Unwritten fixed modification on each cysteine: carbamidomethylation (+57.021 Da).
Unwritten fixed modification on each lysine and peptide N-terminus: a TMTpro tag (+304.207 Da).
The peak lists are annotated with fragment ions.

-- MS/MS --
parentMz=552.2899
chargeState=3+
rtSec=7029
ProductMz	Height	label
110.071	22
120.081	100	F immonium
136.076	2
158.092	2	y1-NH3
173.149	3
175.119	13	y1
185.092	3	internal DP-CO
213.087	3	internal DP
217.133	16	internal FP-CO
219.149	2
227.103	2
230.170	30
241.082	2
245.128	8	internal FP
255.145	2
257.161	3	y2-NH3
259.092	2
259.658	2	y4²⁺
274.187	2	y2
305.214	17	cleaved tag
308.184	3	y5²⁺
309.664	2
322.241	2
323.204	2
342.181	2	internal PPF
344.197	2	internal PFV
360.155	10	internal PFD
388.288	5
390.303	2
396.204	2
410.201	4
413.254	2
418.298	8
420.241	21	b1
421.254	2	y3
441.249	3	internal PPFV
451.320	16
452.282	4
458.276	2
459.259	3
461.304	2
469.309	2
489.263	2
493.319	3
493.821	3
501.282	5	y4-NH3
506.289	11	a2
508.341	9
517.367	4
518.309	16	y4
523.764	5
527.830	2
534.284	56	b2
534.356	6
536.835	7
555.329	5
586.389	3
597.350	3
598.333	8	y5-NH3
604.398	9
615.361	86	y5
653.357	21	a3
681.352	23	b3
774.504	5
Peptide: DNFPFDPPFVR
ID confidence: secure, 99%
Modifications: only the fixed ones; Molecular formula: C73[13C]7H112N16[15N]2O20; Mass error: +0.2 ppm; Explained intensity: 70%; Bonds covered: 8 of 10; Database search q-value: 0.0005; Order not shown by the fragments: P4-D6

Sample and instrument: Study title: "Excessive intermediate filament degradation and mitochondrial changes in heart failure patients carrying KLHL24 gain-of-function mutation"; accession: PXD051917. In terms of species, the sample is from Homo sapiens. Proteolysis: trypsin. Precursors were fragmented using HCD; instrument: Orbitrap Exploris 480.